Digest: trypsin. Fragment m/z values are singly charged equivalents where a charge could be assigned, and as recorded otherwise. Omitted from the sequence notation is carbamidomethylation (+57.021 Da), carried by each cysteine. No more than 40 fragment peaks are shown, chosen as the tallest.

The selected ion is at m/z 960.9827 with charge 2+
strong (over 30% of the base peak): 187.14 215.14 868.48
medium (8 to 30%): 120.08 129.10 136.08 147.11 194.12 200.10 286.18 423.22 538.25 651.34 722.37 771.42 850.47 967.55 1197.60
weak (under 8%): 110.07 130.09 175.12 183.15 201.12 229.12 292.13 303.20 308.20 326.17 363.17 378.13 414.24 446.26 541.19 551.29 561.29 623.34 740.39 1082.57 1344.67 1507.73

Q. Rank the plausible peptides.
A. TLAQYFDDVPPLDDLAK (prob. 99%)

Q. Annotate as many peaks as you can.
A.
| m/z | ion |
|---|---|
| 120.08 | imm F |
| 129.10 | y1-18 |
| 130.09 | y1-17 |
| 136.08 | imm Y |
| 147.11 | y1 |
| 187.14 | a2 |
| 200.10 | AQ internal |
| 201.12 | y2-17 |
| 215.14 | b2 |
| 229.12 | LD internal |
| 286.18 | b3 |
| 292.13 | QY internal |
| 308.20 | PPL internal |
| 326.17 | PLD internal |
| 363.17 | AQY internal |
| 378.13 | FDD internal |
| 414.24 | b4 |
| 423.22 | PPLD internal |
| 446.26 | y4 |
| 538.25 | PPLDD internal |
| 541.19 | YFDD internal |
| 561.29 | y5 |
| 651.34 | PPLDDL internal |
| 771.42 | y7 |
| 850.47 | y8-18 |
| 868.48 | y8 |
| 967.55 | y9 |
| 1082.57 | y10 |
| 1197.60 | y11 |
| 1344.67 | y12 |
| 1507.73 | y13 |

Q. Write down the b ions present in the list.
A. b2, b3 and b4.

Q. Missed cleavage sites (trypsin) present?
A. No, none.

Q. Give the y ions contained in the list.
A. y1, y4, y5, y7, y8, y9, y10, y11, y12 and y13.

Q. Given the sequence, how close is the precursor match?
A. The calculated m/z comes out at 960.9831, for an error of -0.4 ppm.